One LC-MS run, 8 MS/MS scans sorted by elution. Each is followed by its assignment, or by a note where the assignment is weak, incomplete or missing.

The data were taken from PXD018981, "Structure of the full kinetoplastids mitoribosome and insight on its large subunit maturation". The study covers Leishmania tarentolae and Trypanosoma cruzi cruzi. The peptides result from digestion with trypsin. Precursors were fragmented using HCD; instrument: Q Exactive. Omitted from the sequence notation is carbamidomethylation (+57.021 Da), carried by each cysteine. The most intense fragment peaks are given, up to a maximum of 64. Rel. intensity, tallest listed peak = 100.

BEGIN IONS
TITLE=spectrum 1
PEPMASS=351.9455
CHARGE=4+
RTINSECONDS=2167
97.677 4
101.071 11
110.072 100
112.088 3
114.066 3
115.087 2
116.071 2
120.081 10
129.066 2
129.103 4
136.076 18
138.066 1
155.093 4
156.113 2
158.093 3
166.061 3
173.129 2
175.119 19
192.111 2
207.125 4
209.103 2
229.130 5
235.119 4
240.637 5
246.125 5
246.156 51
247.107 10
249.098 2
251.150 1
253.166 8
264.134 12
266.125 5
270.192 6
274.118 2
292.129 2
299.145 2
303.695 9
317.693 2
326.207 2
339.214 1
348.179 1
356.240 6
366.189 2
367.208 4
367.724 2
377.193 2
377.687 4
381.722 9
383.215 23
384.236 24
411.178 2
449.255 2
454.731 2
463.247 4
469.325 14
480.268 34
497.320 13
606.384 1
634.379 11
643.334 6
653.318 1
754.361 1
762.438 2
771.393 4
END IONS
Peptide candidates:
- SHVRGIVAPDEPK	30%
Measured neutral mass: 1403.753 Da
Fragment ions: 110.07 (imm(H)) | 112.09 (imm(R-NH3)) | 129.10 (y1-H2O) | 240.64 (b4++) | 454.73 (y9-NH3++) | 463.25 (y9++) | 480.27 (b4)

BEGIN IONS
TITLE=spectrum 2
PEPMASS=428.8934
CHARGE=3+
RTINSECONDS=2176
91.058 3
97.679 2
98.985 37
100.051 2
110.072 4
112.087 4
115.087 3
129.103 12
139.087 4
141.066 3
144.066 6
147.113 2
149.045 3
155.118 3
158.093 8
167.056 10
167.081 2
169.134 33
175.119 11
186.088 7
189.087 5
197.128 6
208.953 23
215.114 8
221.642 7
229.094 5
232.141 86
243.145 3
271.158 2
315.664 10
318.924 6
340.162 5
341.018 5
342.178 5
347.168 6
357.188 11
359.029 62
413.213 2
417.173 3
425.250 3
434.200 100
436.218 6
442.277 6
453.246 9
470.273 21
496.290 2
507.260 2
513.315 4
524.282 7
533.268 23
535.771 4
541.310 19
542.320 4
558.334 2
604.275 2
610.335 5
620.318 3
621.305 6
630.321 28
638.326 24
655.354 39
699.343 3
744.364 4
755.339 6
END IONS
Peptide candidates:
- TRGGGTVDKHEK	90%
Mods: none | Formula: C52H89N19O19 | Calculated mass: 1283.6582 Da | Intensity explained: 13% | Protein match: Uncharacterized protein (Tc00.1047053509151.20, Q4DI60) | Organism: Trypanosoma cruzi | Measured neutral mass: 1283.658 Da
Fragment ions: 110.07 (imm(H)) | 112.09 (imm(R-NH3)) | 129.10 (y1-H2O) | 147.11 (y1) | 158.09 (b3++) | 215.11 (b5++) | 271.16 (y4++) | 413.21 (y3) | 524.28 (y4-NH3) | 541.31 (y4) | 638.33 (y5-H2O) | 744.36 (b8)

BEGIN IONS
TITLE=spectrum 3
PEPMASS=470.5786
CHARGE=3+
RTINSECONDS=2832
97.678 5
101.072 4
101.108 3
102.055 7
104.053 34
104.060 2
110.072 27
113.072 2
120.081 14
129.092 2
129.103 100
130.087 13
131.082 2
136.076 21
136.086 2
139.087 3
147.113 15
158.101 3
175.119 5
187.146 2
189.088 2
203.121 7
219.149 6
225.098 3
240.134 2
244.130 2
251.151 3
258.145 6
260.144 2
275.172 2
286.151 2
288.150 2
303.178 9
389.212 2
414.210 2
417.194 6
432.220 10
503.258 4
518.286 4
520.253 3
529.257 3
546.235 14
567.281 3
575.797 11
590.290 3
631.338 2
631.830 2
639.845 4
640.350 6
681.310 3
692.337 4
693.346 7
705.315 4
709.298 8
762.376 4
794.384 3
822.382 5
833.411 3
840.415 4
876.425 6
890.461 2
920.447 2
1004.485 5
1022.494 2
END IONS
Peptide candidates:
- MKDTFRLENQK	99%
Mods: none | Formula: C60H100N18O19S | Calculated mass: 1408.7133 Da | Intensity explained: 53% | Protein match: Uncharacterized protein (LtaPh_2503900, A0A640KN77) | Organism: Leishmania tarentolae | Measured neutral mass: 1408.714 Da
Fragment ions: 101.07 (imm(Q)) | 101.11 (imm(K)) | 102.06 (imm(E)) | 104.05 (imm(M)) | 120.08 (imm(F)) | 129.10 (y1-H2O) | 130.09 (y1-NH3) | 147.11 (y1) | 258.15 (y2-NH3) | 260.14 (b2) | 275.17 (y2) | 389.21 (y3) | 518.29 (y8++) | 520.25 (DTFR internal) | 567.28 (y9-NH3++) | 575.80 (y9++) | 631.34 (y5) | 639.85 (y10++) | 640.35 (y10++ M+1) | 1004.49 (b8-NH3)

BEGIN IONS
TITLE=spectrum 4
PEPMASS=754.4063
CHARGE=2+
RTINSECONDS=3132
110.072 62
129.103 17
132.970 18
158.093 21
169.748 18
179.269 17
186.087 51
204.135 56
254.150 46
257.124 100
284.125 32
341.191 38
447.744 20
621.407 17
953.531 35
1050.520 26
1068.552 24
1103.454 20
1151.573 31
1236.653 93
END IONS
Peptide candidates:
- GTLPADYRPPVHGK	90%
Mods: none | Formula: C68H106N20O19 | Calculated mass: 1506.7943 Da | Intensity explained: 54% | Protein match: Pentacotripeptide-repeat region of PRORP domain-containing protein (LtaPh_2017200, A0A640KET7) | Organism: Leishmania tarentolae | Measured neutral mass: 1506.798 Da
Fragment ions: 110.07 (imm(H)) | 129.10 (y1-H2O) | 204.14 (y2) | 254.15 (b3-H2O) | 284.13 (PAD internal) | 341.19 (y3) | 953.53 (y8) | 1068.55 (b10) | 1236.65 (y11)

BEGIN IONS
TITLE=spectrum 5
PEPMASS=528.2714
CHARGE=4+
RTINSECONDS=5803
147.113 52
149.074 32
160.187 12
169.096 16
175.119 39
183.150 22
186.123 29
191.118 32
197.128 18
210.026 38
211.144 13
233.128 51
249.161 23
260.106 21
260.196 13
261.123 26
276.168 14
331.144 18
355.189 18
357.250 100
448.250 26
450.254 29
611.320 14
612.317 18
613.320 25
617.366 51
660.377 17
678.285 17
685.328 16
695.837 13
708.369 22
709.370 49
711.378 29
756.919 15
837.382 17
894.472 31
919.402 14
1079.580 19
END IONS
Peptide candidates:
- MQAMHGVYLGKNYPYPLK	90%
Mods: none | Formula: C98H148N24O24S2 | Calculated mass: 2109.0540 Da | Intensity explained: 30% | Protein match: DNA photolyase, putative (LtaPh_0903600, A0A640K9A1) | Organism: Leishmania tarentolae | Measured neutral mass: 2109.056 Da
Fragment ions: 147.11 (y1) | 260.11 (b2) | 260.20 (y2) | 331.14 (b3) | 357.25 (y3) | 617.37 (y5) | 894.47 (y7) | 1079.58 (y9)

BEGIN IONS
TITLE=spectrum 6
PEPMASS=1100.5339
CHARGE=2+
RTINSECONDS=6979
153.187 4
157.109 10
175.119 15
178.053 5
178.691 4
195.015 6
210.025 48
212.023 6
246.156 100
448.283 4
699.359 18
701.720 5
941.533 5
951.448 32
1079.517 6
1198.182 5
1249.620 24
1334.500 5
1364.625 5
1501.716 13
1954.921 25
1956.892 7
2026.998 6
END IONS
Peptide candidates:
- RNWLEHDVASMALTSQDAR	90%
Mods: none | Formula: C92H146N30O31S | Calculated mass: 2199.0491 Da | Intensity explained: 68% | Protein match: Uncharacterized protein (LtaPh_2719700, A0A640KKQ5) | Organism: Leishmania tarentolae | Measured neutral mass: 2199.053 Da
Fragment ions: 157.11 (y1-H2O) | 175.12 (y1) | 246.16 (y2) | 699.36 (b5) | 951.45 (b7) | 1079.52 (y10) | 1249.62 (y12) | 1501.72 (y14) | 1954.92 (b17)

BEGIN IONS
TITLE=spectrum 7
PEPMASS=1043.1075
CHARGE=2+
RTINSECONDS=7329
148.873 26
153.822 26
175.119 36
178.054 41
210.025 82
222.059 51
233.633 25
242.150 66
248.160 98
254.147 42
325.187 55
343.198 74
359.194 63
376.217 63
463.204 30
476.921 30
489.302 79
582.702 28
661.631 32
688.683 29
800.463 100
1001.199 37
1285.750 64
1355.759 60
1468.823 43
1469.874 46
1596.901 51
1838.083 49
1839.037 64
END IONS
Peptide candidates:
- ITQISTRPPTFLLQLQTK	90%
Mods: none | Formula: C95H161N25O27 | Calculated mass: 2084.1994 Da | Intensity explained: 52% | Protein match: GTP-binding protein-like protein (LtaPh_2602600, A0A640KJ98) | Organism: Leishmania tarentolae | Measured neutral mass: 2084.200 Da
Fragment ions: 242.15 (QI internal) | 248.16 (y2) | 325.19 (b3-H2O) | 343.20 (b3) | 359.19 (y3-NH3) | 376.22 (y3) | 489.30 (y4) | 800.46 (b7) | 1285.75 (y11) | 1355.76 (b12) | 1596.90 (b14)

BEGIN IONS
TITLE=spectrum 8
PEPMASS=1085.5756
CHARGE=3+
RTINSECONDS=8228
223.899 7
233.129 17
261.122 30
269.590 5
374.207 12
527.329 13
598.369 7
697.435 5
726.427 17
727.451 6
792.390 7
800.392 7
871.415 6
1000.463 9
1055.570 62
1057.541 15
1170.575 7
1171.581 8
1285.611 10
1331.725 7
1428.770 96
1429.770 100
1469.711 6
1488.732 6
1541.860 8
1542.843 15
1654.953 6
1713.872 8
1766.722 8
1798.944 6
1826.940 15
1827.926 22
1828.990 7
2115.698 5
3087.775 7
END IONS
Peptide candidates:
- RLNESAEAEGLDTTLLLPYLPCTVAPALAR	90%
Mods: only the fixed ones | Formula: C143H236N38O46S | Calculated mass: 3253.7017 Da | Intensity explained: 78% | Protein match: Methyltransferase domain-containing protein (LtaPh_3402200, A0A640KX16) | Organism: Leishmania tarentolae | Measured neutral mass: 3253.705 Da
Fragment ions: 233.13 (PY-CO internal) | 261.12 (PY internal) | 374.21 (LPY internal) | 527.33 (y5) | 598.37 (y6) | 697.44 (y7) | 792.39 (b15-NH3++) | 800.39 (b7) | 871.42 (b8) | 1000.46 (b9) | 1055.57 (y10) | 1170.58 (b11) | 1171.58 (b11 M+1) | 1285.61 (b12) | 1331.73 (y12) | 1428.77 (y13) | 1429.77 (y13 M+1) | 1469.71 (b14-H2O) | 1541.86 (y14) | 1654.95 (y15) | 1713.87 (b16) | 1826.94 (b17)